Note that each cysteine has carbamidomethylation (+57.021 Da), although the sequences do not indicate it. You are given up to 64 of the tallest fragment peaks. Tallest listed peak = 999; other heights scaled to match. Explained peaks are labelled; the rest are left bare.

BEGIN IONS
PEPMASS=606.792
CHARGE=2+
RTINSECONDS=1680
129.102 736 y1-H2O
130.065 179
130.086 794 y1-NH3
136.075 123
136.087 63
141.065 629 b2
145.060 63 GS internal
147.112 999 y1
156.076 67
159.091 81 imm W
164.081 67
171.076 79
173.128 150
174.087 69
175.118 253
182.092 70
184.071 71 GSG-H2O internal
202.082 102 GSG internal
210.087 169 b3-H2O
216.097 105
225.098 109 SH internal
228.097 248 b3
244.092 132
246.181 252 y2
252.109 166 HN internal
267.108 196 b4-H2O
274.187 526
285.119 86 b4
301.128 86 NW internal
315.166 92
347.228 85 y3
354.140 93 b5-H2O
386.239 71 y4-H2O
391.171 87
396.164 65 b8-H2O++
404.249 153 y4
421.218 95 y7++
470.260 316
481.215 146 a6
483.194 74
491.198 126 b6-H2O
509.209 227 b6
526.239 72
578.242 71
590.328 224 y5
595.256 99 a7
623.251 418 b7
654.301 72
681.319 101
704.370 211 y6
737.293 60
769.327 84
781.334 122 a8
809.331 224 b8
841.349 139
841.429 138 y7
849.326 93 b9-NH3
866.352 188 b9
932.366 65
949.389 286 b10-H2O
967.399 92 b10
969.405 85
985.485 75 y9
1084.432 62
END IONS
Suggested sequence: (+26)-GGSGSHNWGTVK, fairly high, 90%
Calculated monoisotopic mass: 1211.5683 Da
Matched intensity: 71%
Backbone bonds with an ion: 10 of 11
Precursor neutral mass: 1211.569 Da

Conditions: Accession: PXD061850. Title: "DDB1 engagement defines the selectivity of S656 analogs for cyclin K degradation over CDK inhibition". The specimen is from Homo sapiens. Sample conditions: strain: OCI-AML5; material: cells. Peptides were generated by digestion with trypsin. MS instrument: Q Exactive HF | fragmentation: HCD.